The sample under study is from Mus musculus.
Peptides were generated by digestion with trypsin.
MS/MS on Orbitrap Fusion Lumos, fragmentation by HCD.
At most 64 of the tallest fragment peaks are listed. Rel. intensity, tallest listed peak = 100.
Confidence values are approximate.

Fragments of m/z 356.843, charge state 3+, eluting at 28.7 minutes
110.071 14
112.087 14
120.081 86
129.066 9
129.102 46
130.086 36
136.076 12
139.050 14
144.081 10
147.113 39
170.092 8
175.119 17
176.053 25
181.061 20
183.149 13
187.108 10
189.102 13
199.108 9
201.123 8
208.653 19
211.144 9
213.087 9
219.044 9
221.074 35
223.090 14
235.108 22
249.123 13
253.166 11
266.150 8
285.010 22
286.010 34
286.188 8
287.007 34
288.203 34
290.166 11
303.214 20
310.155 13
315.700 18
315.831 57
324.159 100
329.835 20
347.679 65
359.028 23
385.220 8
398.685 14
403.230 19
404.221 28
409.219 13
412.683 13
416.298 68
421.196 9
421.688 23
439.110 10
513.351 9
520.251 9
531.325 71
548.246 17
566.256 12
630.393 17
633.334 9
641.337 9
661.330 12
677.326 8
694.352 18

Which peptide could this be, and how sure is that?
NM[Oxidation]LDRFEK
Match probability: 98%

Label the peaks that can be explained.
Imm-R-NH3	112.087
Imm-F	120.081
y1-H2O	129.102
y1-NH3	130.086
y1	147.113
y4^2	290.166
y5^2	347.679
int(LDR)	385.220
y6^2	404.221
int(DRFE)	548.246
y5-NH3	677.326
y5	694.352

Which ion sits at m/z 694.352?
The ion at m/z 694.352 is y5, corresponding to the last 5 residues (DRFEK), charge 1+.

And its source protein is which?
KxDL motif-containing protein 1 (Kxd1, Q80XH1), residues 33 to 40.

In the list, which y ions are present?
y1, y4, y5 and y6.

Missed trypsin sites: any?
Yes, 1; the enzyme did not cut after R5.